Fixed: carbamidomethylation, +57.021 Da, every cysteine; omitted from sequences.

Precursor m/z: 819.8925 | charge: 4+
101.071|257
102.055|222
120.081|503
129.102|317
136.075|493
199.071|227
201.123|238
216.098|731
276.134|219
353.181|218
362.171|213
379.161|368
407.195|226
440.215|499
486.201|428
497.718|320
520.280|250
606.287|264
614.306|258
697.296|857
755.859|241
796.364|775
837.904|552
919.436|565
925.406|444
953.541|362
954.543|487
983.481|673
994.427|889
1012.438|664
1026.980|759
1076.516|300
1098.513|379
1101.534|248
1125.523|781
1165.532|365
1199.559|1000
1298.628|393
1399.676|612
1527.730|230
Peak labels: y3+ = 407.195, y4+ = 520.280, y8+ = 983.481, y9+ = 1098.513, y10+ = 1199.559, y11+ = 1298.628, y12+ = 1399.676, y13+ = 1527.730, y14++ = 837.904, y15++ = 919.436, y17++ = 1026.980, y18++ = 1076.516, b4+ = 440.215, b6+ = 697.296, b7+ = 796.364, b8+ = 925.406, b9+ = 1012.438, b10+ = 1125.523, y1-H2O+ = 129.102, y13-NH3++ = 755.859, b9-H2O+ = 994.427, b9-H2O++ = 497.718, internal SL = 201.123, internal SQ = 216.098, internal FQ = 276.134, internal SQY = 379.161, internal EPCV = 486.201, immonium Q = 101.071, immonium E = 102.055, immonium F = 120.081, immonium Y = 136.075
Sequence: [Gln->pyro-Glu]-QAKEPCVESLVSQYFQTVTDYGKDLMEK - confident, 99%
Monoisotopic mass: 3275.5366 Da | Mass error: +1.3 ppm | Cleavages seen: 17 of 27 | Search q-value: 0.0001 | Measured neutral mass: 3275.541 Da | Order taken from the database: Q1-E4, P5-C6, S12-Q13, Y21-D24, M26-K28

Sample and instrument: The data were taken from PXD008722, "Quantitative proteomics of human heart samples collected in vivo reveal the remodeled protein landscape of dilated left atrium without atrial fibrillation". Sample: Homo sapiens. Recorded for this sample: material: right atrium biopsy; clinical group: mitral valve regurgitation; fraction: 5. Proteins were subjected to digestion with trypsin. Instrument = Q Exactive; fragmentation = HCD.